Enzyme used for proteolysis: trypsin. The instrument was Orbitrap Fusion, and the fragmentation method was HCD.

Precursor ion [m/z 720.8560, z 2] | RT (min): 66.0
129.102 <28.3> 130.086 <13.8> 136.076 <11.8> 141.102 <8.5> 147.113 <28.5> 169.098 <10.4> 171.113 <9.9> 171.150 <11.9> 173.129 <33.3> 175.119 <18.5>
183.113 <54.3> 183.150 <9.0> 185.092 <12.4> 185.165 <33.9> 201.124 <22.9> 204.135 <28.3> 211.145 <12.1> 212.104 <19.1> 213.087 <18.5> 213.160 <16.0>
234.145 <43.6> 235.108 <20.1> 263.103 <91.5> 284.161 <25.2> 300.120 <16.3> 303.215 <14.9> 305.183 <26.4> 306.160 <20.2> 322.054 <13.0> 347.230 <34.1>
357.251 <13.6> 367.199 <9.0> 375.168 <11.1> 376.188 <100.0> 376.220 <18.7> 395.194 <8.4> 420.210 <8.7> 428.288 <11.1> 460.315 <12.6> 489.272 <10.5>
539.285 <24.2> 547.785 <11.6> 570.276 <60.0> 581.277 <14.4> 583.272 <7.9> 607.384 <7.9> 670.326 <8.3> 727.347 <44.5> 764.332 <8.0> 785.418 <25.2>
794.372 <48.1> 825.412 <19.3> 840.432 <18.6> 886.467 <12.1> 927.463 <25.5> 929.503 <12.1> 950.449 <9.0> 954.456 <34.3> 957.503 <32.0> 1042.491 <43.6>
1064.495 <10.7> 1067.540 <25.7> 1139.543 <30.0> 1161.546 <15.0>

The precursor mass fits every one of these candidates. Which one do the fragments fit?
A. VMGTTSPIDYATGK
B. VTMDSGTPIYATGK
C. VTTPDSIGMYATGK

The answer is C. Matched b and y ion counts: 5 for A, 6 for B and 13 for C.

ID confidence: 99%
Interpreted peaks: y1-H2O (129.102) | y1-NH3 (130.086) | Imm-Y (136.076) | y1 (147.113) | a2 (173.129) | b2-H2O (183.113) | b2 (201.124) | y2 (204.135) | b3-H2O (284.161) | int PDS (300.120) | y3 (305.183) | y4 (376.220) | y5 (539.285) | y11²⁺ (570.276) | b6-H2O (583.272) | y6 (670.326) | y7 (727.347) | y8 (840.432) | y9 (927.463) | y10 (1042.491) | y11 (1139.543)